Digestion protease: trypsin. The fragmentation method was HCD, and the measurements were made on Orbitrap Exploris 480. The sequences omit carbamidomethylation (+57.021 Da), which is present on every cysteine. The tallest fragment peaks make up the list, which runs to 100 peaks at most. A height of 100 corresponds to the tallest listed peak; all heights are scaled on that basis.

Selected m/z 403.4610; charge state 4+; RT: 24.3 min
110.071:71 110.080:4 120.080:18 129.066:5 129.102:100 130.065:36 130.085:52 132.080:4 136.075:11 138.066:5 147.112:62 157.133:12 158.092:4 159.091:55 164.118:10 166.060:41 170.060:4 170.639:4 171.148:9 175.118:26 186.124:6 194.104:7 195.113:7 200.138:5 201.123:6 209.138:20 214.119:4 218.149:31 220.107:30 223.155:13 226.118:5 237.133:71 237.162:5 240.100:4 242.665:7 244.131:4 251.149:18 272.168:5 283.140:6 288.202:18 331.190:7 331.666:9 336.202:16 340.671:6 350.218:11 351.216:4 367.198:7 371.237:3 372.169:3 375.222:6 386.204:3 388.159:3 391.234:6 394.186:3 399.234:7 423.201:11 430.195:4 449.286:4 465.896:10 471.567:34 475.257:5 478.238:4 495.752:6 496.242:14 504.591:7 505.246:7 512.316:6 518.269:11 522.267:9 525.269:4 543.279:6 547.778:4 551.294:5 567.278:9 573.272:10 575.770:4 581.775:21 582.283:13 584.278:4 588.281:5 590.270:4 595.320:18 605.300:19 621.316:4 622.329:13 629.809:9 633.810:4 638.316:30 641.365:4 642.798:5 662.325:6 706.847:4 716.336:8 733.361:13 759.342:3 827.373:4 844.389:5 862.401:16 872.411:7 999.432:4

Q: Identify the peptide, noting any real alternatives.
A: VVHLGDKEQSNWAK (firm)

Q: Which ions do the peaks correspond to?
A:
m/z 110.071: H immonium
m/z 129.102: y1-H2O
m/z 130.085: y1-NH3
m/z 147.112: y1
m/z 159.091: W immonium
m/z 171.148: a2
m/z 194.104: y3-NH3++
m/z 200.138: y2-H2O
m/z 201.123: y2-NH3
m/z 209.138: int VH-CO
m/z 218.149: y2
m/z 223.155: int HL-CO
m/z 237.133: int VH
m/z 251.149: int HL
m/z 336.202: b3
m/z 350.218: int VHL
m/z 375.222: b7++
m/z 386.204: int KEQ
m/z 388.159: int SNW
m/z 430.195: int GDKE
m/z 449.286: b4
m/z 471.567: y12+++
m/z 495.752: y8++
m/z 504.591: y13+++
m/z 518.269: y4
m/z 581.775: y10++
m/z 588.281: y5-NH3
m/z 605.300: y5
m/z 629.809: y11-NH3++
m/z 638.316: y11++
m/z 706.847: y12++
m/z 716.336: y6-NH3
m/z 733.361: y6
m/z 844.389: y7-H2O
m/z 862.401: y7

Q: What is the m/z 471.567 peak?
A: For m/z 471.567, the assignment is y12+++: the last 12 residues (HLGDKEQSNWAK), charge 3+.

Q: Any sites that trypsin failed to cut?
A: The chain stayed uncut after K7, which makes 1.

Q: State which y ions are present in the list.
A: y1, y2, y4, y5, y6, y7, y8, y10, y11, y12 and y13.